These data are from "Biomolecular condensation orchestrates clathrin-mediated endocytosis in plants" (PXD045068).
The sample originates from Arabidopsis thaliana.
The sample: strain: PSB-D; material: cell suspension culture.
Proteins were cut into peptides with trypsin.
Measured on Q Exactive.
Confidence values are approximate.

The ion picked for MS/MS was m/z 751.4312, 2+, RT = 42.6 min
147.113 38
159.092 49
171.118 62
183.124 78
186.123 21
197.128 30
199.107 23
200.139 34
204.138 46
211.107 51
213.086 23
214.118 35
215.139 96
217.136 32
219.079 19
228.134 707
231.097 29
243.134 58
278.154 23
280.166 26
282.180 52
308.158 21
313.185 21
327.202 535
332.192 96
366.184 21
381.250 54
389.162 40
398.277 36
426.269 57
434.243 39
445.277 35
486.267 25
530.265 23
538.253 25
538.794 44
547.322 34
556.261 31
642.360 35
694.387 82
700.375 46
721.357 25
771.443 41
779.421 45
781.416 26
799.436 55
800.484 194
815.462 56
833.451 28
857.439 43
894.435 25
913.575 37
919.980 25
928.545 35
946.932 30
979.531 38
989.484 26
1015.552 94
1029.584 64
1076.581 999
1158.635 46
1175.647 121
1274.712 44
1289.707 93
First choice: LNVVPTVTMLGVMK
Match confidence: 90%
Calculated mass: 1500.8408 Da
Error: +4.7 ppm
Matched intensity: 61%
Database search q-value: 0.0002
Protein's organism: Arabidopsis thaliana
Measured neutral mass: 1500.848 Da
Fragment ions: 147.113 (y(1)); 278.154 (y(2)); 434.243 (y(4)); 547.322 (y(5)); 779.421 (y(7)); 979.531 (y(9)); 1076.581 (y(10)); 538.794 (y(10)^2); 1175.647 (y(11)); 1274.712 (y(12)); 228.134 (b(2)); 327.202 (b(3)); 426.269 (b(4)); 1158.635 (y(11)-NH3); 211.107 (b(2)-NH3); 200.139 (a(2)); 398.277 (a(4)); 186.123 (int. NV-CO); 197.128 (int. VP); 199.107 (int. PT); 214.118 (int. NV); 313.185 (int. NVV); 530.265 (int. PTVTM)